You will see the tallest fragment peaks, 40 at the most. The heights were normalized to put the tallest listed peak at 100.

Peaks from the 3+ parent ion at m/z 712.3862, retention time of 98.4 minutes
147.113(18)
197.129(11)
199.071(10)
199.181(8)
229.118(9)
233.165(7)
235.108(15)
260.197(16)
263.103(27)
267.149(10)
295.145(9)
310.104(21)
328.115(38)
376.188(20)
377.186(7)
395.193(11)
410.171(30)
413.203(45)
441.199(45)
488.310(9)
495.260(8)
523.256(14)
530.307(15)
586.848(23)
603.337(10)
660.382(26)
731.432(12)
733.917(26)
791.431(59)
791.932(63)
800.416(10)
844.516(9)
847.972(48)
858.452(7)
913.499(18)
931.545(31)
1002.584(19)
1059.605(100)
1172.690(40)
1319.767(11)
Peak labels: 147.113 -> y1 +K; 260.197 -> y2 +L; 488.310 -> y4 +EV; 603.337 -> y5 +D; 731.432 -> y6 +K; 844.516 -> y7 +L; 931.545 -> y8 +S; 1002.584 -> y9 +A; 1059.605 -> y10 +G; 530.307 -> y10++; 1172.690 -> y11 +L; 586.848 -> y11++; 1319.767 -> y12 +F; 660.382 -> y12++; 733.917 -> y13++ +F; 791.431 -> y14++ +D; 847.972 -> y15++ +I; 199.071 -> b2 +[Glu->pyro-Glu]-ES; 328.115 -> b3 +E; 441.199 -> b4 +I; 310.104 -> b3-H2O; 413.203 -> a4; 229.118 -> internal-ID; 235.108 -> internal-DF-CO; 263.103 -> internal-DF; 267.149 -> internal-FF-CO; 295.145 -> internal-FF; 376.188 -> internal-IDF; 410.171 -> internal-DFF; 523.256 -> internal-IDFF; 791.932 -> y14++ isotope
First choice: [Glu->pyro-Glu]-ESEIIDFFLGASLKDEVLK, more likely than not, 75%; or another sequence or form, less likely, 25%
Observed mass: 2134.137 Da

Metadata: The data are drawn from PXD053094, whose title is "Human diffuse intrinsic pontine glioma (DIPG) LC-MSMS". organism=Homo sapiens. Whole-cell lysates of DIPG cells immunoprecipitated with anti-Flag affinity gel, eluates run on SDS-PAGE, Coomassie-stained bands excised, in-gel digested and analysed by LC-MS/MS on a Q Exactive HF; database search against human UniProt at 1% FDR. Sample conditions: material: anti-Flag immunoprecipitate from whole-cell lysate; extract: Flag affinity pull-down, SDS-PAGE gel bands. enzyme=trypsin. The measurements used Q Exactive HF as the mass spectrometer and HCD for fragmentation.